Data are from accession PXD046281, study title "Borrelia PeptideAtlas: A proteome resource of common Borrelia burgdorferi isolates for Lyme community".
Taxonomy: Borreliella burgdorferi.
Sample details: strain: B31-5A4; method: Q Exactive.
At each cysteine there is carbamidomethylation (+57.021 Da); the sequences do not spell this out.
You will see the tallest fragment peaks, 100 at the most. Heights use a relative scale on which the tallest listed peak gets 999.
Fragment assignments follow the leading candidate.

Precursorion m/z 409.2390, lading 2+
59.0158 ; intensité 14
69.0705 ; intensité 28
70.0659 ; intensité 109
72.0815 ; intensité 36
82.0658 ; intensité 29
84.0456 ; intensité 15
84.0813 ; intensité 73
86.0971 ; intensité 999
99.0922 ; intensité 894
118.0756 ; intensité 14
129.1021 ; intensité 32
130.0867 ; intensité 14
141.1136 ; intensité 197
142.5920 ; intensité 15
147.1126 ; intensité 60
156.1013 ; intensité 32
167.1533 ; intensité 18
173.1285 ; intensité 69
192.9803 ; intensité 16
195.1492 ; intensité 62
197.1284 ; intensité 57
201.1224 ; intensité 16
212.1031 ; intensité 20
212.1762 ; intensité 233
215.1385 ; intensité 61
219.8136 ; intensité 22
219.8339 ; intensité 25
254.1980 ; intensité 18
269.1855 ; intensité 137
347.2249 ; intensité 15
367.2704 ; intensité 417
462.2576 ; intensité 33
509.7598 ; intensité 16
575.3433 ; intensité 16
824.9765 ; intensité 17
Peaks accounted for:
147.1126	y1
347.2249	y3
462.2576	y4
156.1013	b1
269.1855	b2
129.1021	y1-H2O
130.0867	y1-NH3
72.0815	immonium V
84.0813	immonium K-NH3
86.0971	immonium L/I
Proposed peptides:
1) (ac)-ILSDTVK	99%
Monoisotopic mass: 816.4593 Da
Error: +5.1 ppm